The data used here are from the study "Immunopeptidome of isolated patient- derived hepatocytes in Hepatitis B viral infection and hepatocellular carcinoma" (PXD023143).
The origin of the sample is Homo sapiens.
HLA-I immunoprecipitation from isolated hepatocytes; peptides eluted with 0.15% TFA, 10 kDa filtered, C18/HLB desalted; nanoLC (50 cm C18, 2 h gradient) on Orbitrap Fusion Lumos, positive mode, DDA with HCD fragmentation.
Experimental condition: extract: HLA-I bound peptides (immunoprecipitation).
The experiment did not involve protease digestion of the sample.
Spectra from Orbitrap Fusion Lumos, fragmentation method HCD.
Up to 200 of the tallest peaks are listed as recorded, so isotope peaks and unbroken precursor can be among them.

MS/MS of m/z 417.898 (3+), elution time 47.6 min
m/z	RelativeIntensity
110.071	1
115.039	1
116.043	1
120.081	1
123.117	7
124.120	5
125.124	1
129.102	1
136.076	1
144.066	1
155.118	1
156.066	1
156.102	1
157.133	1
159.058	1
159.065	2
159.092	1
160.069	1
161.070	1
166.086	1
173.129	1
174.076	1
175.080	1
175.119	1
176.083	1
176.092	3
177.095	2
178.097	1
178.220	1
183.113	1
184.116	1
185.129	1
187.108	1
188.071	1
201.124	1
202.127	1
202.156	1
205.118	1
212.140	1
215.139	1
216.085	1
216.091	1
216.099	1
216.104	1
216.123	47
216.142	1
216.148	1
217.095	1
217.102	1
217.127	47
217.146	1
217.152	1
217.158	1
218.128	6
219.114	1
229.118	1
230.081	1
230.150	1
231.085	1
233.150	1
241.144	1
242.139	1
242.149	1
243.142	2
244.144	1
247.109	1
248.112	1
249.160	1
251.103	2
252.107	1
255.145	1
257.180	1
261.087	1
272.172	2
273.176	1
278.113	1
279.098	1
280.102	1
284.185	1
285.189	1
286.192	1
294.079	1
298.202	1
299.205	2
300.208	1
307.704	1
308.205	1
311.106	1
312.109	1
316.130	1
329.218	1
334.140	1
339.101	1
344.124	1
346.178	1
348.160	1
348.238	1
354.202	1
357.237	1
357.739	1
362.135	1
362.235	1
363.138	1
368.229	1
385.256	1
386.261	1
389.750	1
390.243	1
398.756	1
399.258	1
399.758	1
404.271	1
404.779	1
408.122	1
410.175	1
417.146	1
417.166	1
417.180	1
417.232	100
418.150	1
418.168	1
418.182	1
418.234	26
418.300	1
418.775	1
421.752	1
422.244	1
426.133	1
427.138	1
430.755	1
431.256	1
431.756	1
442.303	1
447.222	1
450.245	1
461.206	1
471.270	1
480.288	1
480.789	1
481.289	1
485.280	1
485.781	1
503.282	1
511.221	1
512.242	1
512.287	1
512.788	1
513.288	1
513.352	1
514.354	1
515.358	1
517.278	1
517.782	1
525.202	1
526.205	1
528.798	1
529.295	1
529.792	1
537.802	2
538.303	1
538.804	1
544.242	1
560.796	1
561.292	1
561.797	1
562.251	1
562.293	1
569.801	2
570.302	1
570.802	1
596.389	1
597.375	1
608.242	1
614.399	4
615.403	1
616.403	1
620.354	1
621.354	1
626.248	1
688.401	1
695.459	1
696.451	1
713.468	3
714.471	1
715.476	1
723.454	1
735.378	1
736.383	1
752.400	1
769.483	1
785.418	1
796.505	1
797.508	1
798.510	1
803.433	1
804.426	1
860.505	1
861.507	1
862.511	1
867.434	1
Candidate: LDYM[+15.9949]VTKIPR
Match confidence: firm, 99%
PTMs: oxidation on M4; Molecular formula: C56H94N14O16S; Matched intensity: 11%; From protein: Carbamoyl-phosphate synthase [ammonia], mitochondrial (CPS1, P31327); Observed mass: 1250.672 Da
Explained peaks:
136.08	imm Y
175.12	y1+
201.12	a2+
202.13	a2+ isotope
229.12	b2+
255.15	y2-NH3+
257.18	y4++
272.17	y2+
273.18	y2+ isotope
307.70	y5++
308.21	y5++ isotope
357.24	y6++
357.74	y6++ isotope
368.23	y3-NH3+
385.26	y3+
386.26	y3+ isotope
398.76	y7-CH4SO++
399.26	y7-CH4SO++ isotope
399.76	y7-CH4SO++ 2nd isotope
421.75	y7-H2O++
422.24	y7-NH3++
430.76	y7++
431.26	y7++ isotope
431.76	y7++ 2nd isotope
480.29	y8-CH4SO++
480.79	y8-CH4SO++ isotope
481.29	y8-CH4SO++ 2nd isotope
503.28	y8-H2O++
512.29	y8++
512.79	y8++ isotope
513.29	y8++ 2nd isotope
513.35	y4+
514.35	y4+ isotope
515.36	y4+ 2nd isotope
537.80	y9-CH4SO++
538.30	y9-CH4SO++ isotope
538.80	y9-CH4SO++ 2nd isotope
560.80	y9-H2O++
561.29	y9-H2O++ isotope
561.80	y9-H2O++ 2nd isotope
569.80	y9++
570.30	y9++ isotope
570.80	y9++ 2nd isotope
596.39	y5-H2O+
597.38	y5-NH3+
614.40	y5+
615.40	y5+ isotope
616.40	y5+ 2nd isotope
695.46	y6-H2O+
713.47	y6+
714.47	y6+ isotope
715.48	y6+ 2nd isotope
796.51	y7-CH4SO+
797.51	y7-CH4SO+ isotope
798.51	y7-CH4SO+ 2nd isotope
803.43	b7-CH4SO+
860.51	y7+
861.51	y7+ isotope
862.51	y7+ 2nd isotope
867.43	b7+